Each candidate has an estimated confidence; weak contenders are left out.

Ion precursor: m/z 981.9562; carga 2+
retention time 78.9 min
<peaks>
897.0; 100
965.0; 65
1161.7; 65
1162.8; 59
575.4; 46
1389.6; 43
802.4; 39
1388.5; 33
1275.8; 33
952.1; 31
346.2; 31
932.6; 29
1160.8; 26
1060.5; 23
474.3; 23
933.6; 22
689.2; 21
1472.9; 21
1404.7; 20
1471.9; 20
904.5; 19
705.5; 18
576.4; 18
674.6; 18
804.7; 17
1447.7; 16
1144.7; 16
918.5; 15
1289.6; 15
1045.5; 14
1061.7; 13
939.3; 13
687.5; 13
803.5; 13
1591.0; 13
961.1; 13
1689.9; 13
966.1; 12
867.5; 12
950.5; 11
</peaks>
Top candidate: (+43.01)-QMAGEEITQEEVTQAQK
Est. probability: 90%
Close rivals: n/a
Mods: carbamylation on the N-terminus
Formula: C79H131N23O33S
Theoretical neutral mass: 1961.9000 Da
Error: -1.1 ppm
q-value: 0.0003
Protein match: UPF0342 protein YheA (yheA, O07542)
Position in protein: 56-72
Residues whose order the peaks leave open: Q1-E6, Q14-K17
Labelled peaks:
474.3  y4
575.4  y5
674.6  y6
932.6  y8
1060.5  y9
1161.7  y10
689.2  b6
802.4  b7
1160.8  b10
1289.6  b11
1388.5  b12
1144.7  y10-17
1471.9  b13-18
346.2  y3 or a3
576.4  y5 isotope
933.6  y8 isotope
1162.8  y10 isotope

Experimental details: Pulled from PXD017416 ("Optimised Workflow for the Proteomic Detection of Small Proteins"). The sample under study is from Bacillus subtilis subsp. subtilis str. 168. The sample: strain: 168 trp+; material: cells; extract: Lys-C digest; method: LTQ Orbitrap Elite, CID. Ions fragmented via CID. MS2 resolution: low (0.5 m/z tolerance).